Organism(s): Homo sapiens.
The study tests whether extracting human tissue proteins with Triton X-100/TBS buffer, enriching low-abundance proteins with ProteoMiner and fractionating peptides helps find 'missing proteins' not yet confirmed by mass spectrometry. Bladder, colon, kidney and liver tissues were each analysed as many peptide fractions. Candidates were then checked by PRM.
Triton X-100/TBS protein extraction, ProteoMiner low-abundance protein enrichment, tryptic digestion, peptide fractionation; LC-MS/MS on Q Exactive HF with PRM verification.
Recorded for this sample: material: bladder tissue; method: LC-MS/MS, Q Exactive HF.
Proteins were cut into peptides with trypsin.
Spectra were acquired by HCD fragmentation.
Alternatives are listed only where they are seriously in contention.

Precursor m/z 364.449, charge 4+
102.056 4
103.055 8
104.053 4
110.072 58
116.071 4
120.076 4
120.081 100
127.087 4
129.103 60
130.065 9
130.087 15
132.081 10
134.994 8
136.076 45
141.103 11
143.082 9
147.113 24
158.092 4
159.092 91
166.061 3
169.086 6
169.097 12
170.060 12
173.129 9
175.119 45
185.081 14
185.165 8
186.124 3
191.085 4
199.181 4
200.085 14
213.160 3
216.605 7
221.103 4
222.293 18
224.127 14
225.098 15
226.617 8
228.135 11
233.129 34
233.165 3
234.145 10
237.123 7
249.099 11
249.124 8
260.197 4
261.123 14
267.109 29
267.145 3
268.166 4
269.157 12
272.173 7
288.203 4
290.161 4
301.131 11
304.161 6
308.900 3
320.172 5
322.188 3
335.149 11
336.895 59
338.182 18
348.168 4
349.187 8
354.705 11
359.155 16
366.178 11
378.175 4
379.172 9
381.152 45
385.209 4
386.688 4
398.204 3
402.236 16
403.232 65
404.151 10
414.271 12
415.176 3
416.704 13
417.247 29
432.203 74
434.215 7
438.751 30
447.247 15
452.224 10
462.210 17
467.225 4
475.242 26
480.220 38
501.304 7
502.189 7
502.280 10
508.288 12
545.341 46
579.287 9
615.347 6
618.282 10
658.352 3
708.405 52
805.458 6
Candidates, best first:
* EHNVVAPYKIER: 0.99
Modified residues: none; Molecular formula: C65H103N19O19; Calculated monoisotopic mass: 1453.7678 Da; Share of listed intensity explained: 36%; Bond coverage: 10 of 11; Protein's organism: Homo sapiens
Peak assignments: {"y6^2": 403.232, "imm H": 110.072, "y5": 708.405, "y4": 545.341, "y1": 175.119, "imm Y": 136.076, "b3": 381.152, "b4": 480.220, "y7^2": 438.751, "b2": 267.109, "y3": 417.247, "b4-18": 462.210, "y6^3": 269.157, "y5^2": 354.705, "b2-18": 249.099, "a4": 452.224, "b5": 579.287, "y6": 805.458, "y2": 304.161, "a1": 102.056, "y1-17": 158.092, "internal-VAP": 268.166}